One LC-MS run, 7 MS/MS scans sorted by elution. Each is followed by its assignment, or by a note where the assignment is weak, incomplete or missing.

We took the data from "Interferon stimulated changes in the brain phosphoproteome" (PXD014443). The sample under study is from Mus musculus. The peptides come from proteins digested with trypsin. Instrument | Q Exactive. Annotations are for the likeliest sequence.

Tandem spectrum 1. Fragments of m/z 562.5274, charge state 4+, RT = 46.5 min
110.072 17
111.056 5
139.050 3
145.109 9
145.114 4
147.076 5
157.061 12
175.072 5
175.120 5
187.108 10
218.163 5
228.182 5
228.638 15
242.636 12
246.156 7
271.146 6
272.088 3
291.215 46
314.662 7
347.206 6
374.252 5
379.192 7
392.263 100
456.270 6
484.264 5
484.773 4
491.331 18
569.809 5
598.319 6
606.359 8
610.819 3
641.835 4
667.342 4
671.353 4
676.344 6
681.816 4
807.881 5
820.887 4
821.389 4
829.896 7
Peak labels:
m/z 291.215: y1+
m/z 392.263: y2+
m/z 491.331: y3+
m/z 606.359: y4+
m/z 246.156: b1+
m/z 347.206: b2+
m/z 484.264: b3+
m/z 242.636: b3++
m/z 271.146: b4++
m/z 314.662: b5++
m/z 484.773: b8++
m/z 374.252: y2-H2O+
m/z 569.809: b10-H3PO4++
m/z 598.319: b11-H3PO4++
m/z 641.835: b12-H3PO4++
m/z 681.816: b12-H2O++
m/z 829.896: b16-H3PO4++
m/z 218.163: a1+
m/z 456.270: a3+
m/z 147.076: SS-CO internal
m/z 157.061: SS-H2O internal
m/z 175.072: SS internal
m/z 110.072: H immonium
m/z 145.109: cleaved tag
Top candidate: [iTRAQ4plex]-TTHGSALRTS[Phospho]GSSSSDVTK[iTRAQ4plex] (confidence 0.65) / [iTRAQ4plex]-TTHGSALRT[Phospho]SGSSSSDVTK[iTRAQ4plex] (confidence 0.35)
Measured neutral mass: 2246.080 Da

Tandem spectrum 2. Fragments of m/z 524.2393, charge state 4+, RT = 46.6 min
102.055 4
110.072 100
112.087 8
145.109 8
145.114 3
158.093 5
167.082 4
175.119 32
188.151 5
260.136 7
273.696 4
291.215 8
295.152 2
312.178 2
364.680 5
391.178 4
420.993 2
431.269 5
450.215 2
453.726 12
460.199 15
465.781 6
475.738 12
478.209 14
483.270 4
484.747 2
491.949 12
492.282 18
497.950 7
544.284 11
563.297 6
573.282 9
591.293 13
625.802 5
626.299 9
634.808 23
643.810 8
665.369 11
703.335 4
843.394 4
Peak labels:
m/z 175.119: y1+
m/z 312.178: y2+
m/z 260.136: b1+
m/z 391.178: b2+
m/z 478.209: b3+
m/z 591.293: b4+
m/z 364.680: b5++
m/z 158.093: y1-NH3+
m/z 295.152: y2-NH3+
m/z 634.808: y12-H3PO4++
m/z 703.335: y13-H3PO4++
m/z 460.199: b3-H2O+
m/z 573.282: b4-H2O+
m/z 563.297: a4+
m/z 102.055: E immonium
m/z 110.072: H immonium
m/z 112.087: R-NH3 immonium
m/z 145.109: cleaved tag
Top candidate: [iTRAQ4plex]-DMSLHSS[Phospho]GRESNGSIHR (confidence 0.30) / [iTRAQ4plex]-DMSLHS[Phospho]SGRESNGSIHR (confidence 0.25) / [iTRAQ4plex]-DMSLHSSGRESNGS[Phospho]IHR (confidence 0.20) / [iTRAQ4plex]-DMSLHSSGRES[Phospho]NGSIHR (confidence 0.20)
Measured neutral mass: 2092.928 Da

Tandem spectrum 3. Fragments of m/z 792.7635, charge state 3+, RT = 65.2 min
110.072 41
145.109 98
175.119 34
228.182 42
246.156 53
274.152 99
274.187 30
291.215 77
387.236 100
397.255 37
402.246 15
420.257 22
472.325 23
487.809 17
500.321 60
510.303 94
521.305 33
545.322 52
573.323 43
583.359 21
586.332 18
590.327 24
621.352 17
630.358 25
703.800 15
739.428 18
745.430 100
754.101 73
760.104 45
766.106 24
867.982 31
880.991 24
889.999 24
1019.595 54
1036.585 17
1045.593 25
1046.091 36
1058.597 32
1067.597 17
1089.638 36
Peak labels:
m/z 291.215: y1+
m/z 420.257: y2+
m/z 521.305: y3+
m/z 397.255: y4++
m/z 1019.595: y6+
m/z 510.303: y6++
m/z 274.152: b1+
m/z 387.236: b2+
m/z 500.321: b3+
m/z 487.809: b6++
m/z 1089.638: b7+
m/z 545.322: b7++
m/z 274.187: y1-NH3+
m/z 402.246: y2-H2O+
m/z 889.999: y12-H3PO4++
m/z 583.359: b4-H2O+
m/z 630.358: b9-H3PO4++
m/z 246.156: a1+
m/z 472.325: a3+
m/z 760.104: precursor-H3PO4+++
m/z 590.327: TTK[iTRAQ4plex]D internal
m/z 145.109: cleaved tag
Top candidate: [iTRAQ4plex]-ELITTK[iTRAQ4plex]DTS[Phospho]PEK[iTRAQ4plex]TEK[iTRAQ4plex] (confidence 0.95)
Formula: C89[13C]12H175N22[15N]4O36P
Monoisotopic mass: 2375.2684 Da
Precursor mass error: +0.1 ppm
Measured neutral mass: 2375.269 Da

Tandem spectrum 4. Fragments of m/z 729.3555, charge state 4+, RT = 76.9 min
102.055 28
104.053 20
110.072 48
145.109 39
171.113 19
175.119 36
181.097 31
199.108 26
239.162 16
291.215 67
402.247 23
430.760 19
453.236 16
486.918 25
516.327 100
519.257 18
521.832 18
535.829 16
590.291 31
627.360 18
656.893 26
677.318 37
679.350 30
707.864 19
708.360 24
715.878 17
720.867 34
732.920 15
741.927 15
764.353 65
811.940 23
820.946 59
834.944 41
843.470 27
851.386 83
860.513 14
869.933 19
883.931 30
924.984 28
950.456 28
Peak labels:
m/z 175.119: y1+
m/z 519.257: y4+
m/z 590.291: y5+
m/z 677.318: y6+
m/z 764.353: y7+
m/z 851.386: y8+
m/z 950.456: y9+
m/z 883.931: b14++
m/z 679.350: b11-H3PO4++
m/z 834.944: b14-H3PO4++
m/z 102.055: E immonium
m/z 145.109: cleaved tag
Top candidate: [iTRAQ4plex]-LREQGTESRSS[Phospho]TPLPTVSSSAENTR (confidence 0.25) / [iTRAQ4plex]-LREQGTESRS[Phospho]STPLPTVSSSAENTR (confidence 0.20) / [iTRAQ4plex]-LREQGTES[Phospho]RSSTPLPTVSSSAENTR (confidence 0.20) / [iTRAQ4plex]-LREQGT[Phospho]ESRSSTPLPTVSSSAENTR (confidence 0.20)
Measured neutral mass: 2913.393 Da

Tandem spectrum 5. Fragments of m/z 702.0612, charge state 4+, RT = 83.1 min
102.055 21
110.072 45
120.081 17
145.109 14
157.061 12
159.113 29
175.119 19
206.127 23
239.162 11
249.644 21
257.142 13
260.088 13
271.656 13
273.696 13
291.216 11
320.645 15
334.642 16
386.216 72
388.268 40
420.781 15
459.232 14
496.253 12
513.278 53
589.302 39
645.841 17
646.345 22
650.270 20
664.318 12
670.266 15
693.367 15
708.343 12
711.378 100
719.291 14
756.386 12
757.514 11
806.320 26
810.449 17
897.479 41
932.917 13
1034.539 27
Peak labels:
m/z 175.119: y1+
m/z 513.278: y5+
m/z 257.142: y5++
m/z 711.378: y7+
m/z 810.449: y8+
m/z 897.479: y9+
m/z 1034.539: y10+
m/z 932.917: y18++
m/z 496.253: y5-NH3+
m/z 693.367: y7-H2O+
m/z 386.216: b3-H3PO4+
m/z 650.270: b5-H2O+
m/z 260.088: SGD internal
m/z 110.072: H immonium
m/z 120.081: F immonium
m/z 145.109: cleaved tag
Top candidate: [iTRAQ4plex]-ATS[Phospho]PSSSVSGDFDDGHHSVPTPGPSR (confidence 0.75) / [iTRAQ4plex]-AT[Phospho]SPSSSVSGDFDDGHHSVPTPGPSR (confidence 0.15)
Measured neutral mass: 2804.216 Da

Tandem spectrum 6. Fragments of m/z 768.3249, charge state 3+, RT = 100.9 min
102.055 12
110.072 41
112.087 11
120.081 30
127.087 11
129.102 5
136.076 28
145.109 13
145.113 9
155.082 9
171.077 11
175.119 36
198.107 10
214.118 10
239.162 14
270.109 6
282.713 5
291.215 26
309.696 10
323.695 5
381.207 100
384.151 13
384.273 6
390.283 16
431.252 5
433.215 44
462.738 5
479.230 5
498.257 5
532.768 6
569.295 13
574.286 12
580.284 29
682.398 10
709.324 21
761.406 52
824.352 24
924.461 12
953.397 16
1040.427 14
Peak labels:
m/z 175.119: y1+
m/z 433.215: y4+
m/z 580.284: y5+
m/z 709.324: y6+
m/z 824.352: y7+
m/z 953.397: y8+
m/z 1040.427: y9+
m/z 323.695: b4++
m/z 761.406: b5+
m/z 381.207: b5++
m/z 924.461: b6+
m/z 462.738: b6++
m/z 498.257: b7++
m/z 431.252: b2-NH3+
m/z 532.768: b8-H3PO4++
m/z 102.055: E immonium
m/z 112.087: R-NH3 immonium
m/z 120.081: F immonium
m/z 136.076: Y immonium
m/z 145.109: cleaved tag
Top candidate: [iTRAQ4plex]-RFPTDYAS[Phospho]TSEDEFGSNR (confidence 0.85) / [iTRAQ4plex]-RFPTDYAST[Phospho]SEDEFGSNR (confidence 0.05)
Formula: C92[13C]3H140N26[15N]O38P
Monoisotopic mass: 2301.9661 Da
Precursor mass error: -5.7 ppm
Measured neutral mass: 2301.953 Da

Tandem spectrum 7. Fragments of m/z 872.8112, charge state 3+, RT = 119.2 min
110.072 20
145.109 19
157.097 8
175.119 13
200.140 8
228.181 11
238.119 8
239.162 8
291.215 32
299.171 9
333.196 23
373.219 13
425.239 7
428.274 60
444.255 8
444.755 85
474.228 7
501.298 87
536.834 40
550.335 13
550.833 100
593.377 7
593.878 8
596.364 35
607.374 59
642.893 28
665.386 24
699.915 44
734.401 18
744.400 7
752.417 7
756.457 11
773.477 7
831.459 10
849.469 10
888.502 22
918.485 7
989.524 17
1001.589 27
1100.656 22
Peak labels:
m/z 291.215: y1+
m/z 428.274: y2+
m/z 596.364: y4+
m/z 474.228: y7++
m/z 373.219: b2+
m/z 773.477: b4+
m/z 888.502: b5+
m/z 444.755: b5++
m/z 1001.589: b6+
m/z 501.298: b6++
m/z 1100.656: b7+
m/z 550.833: b7++
m/z 607.374: b8++
m/z 642.893: b9++
m/z 699.915: b10++
m/z 756.457: b11++
m/z 665.386: y5-H3PO4+
m/z 333.196: y5-H3PO4++
m/z 752.417: y6-H3PO4+
m/z 849.469: y7-H3PO4+
m/z 425.239: y7-H3PO4++
m/z 299.171: LAN internal
m/z 110.072: H immonium
m/z 145.109: cleaved tag
Top candidate: [iTRAQ4plex]-LDQK[iTRAQ4plex]DLVLANLASPSS[Phospho]PAHK[iTRAQ4plex] (confidence 0.98)
Formula: C104[13C]9H191N29[15N]3O36P
Monoisotopic mass: 2615.4049 Da
Precursor mass error: +2.6 ppm
Measured neutral mass: 2615.412 Da